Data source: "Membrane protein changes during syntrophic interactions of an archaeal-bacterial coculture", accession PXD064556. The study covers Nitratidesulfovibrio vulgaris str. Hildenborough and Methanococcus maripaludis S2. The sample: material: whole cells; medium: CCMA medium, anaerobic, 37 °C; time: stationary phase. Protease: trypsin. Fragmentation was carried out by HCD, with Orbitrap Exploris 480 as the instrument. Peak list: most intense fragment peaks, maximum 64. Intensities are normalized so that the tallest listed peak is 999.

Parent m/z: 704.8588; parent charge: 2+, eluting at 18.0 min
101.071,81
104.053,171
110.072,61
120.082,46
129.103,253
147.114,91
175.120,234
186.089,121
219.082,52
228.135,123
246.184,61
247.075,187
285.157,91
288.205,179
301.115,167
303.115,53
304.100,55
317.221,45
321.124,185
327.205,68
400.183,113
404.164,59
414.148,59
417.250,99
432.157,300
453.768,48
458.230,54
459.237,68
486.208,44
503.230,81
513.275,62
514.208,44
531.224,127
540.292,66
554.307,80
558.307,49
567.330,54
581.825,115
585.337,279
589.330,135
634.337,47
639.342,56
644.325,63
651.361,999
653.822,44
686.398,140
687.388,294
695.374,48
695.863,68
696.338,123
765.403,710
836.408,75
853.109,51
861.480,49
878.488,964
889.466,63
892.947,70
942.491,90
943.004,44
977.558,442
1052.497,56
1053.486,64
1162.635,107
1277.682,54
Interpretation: MDGQVLNPHEIR (confident, 99%)
Mods: none
Calculated monoisotopic mass: 1407.6929 Da
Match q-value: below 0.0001
Matched peaks: imm(Q) at 101.071, imm(M) at 104.053, imm(H) at 110.072, y1 at 175.120, int(GQ) at 186.089, a2 at 219.082, int(QV) at 228.135, b2 at 247.075, int(GQV) at 285.157, y2 at 288.205, int(DGQ) at 301.115, b3 at 304.100, int(VLN) at 327.205, int(DGQV) at 400.183, a4 at 404.164, b4-H2O at 414.148, y3 at 417.250, b4 at 432.157, a5 at 503.230, b5 at 531.224, y4 at 554.307, y10^2 at 581.825, y5-NH3 at 634.337, y11^2 at 639.342, y5 at 651.361, parent-NH3^2 at 696.338, y6 at 765.403, y7 at 878.488, y8 at 977.558, y10 at 1162.635